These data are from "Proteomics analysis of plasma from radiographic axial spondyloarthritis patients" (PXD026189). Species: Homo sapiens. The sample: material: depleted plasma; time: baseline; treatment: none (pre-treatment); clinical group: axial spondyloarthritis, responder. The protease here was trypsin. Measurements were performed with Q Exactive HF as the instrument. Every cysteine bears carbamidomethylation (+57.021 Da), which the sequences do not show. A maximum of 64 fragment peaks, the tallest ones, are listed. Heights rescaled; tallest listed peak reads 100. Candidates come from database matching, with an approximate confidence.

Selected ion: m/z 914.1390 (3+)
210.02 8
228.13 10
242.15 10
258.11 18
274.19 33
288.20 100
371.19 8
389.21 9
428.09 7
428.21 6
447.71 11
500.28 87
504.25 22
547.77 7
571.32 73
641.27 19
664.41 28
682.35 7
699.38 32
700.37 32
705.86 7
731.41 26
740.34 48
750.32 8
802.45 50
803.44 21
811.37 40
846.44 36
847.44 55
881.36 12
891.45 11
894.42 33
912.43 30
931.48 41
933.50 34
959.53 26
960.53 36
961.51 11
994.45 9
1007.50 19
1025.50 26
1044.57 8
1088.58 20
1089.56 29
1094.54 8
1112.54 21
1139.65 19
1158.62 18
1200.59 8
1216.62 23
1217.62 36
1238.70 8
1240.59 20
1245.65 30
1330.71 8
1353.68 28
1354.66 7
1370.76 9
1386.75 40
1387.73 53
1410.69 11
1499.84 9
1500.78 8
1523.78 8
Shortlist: {"HQM(+15.99)DLVATLSQLGLQ(+0.98)ELFQAPDLR": "more likely than not", "HQM(+15.99)DLVATLSQLGLQELFQ(+0.98)APDLR": "less likely"}
The peaks do not settle the modification site.
From protein: Alpha-2-antiplasmin (SERPINF2, P08697)
Protein positions: 343-366
Protein's organism: Homo sapiens
Observed mass: 2739.395 Da
Fragment ions (best match): internal QL at 242.15; y2 at 288.20; b8-H2O²⁺ at 447.71; y4 at 500.28; b9-H2O²⁺ at 504.25; b10-H2O²⁺ at 547.77; y5 at 571.32; b5 at 641.27; y6-NH3 at 682.35; y6 at 699.38; b13²⁺ at 705.86; b6 at 740.34; b7 at 811.37; y7 at 846.44; b16²⁺ at 891.45; b8-H2O at 894.42; b8 at 912.43; y8 at 959.53; b9-CH4SO at 961.51; b9-H2O at 1007.50; b9 at 1025.50; y9 at 1088.58; b10-H2O at 1094.54; b10 at 1112.54; y10-NH3 at 1200.59; y10 at 1217.62; b11 at 1240.59; y11 at 1330.71; b12 at 1353.68; y12 at 1387.73; b13 at 1410.69; y13 at 1500.78; b14 at 1523.78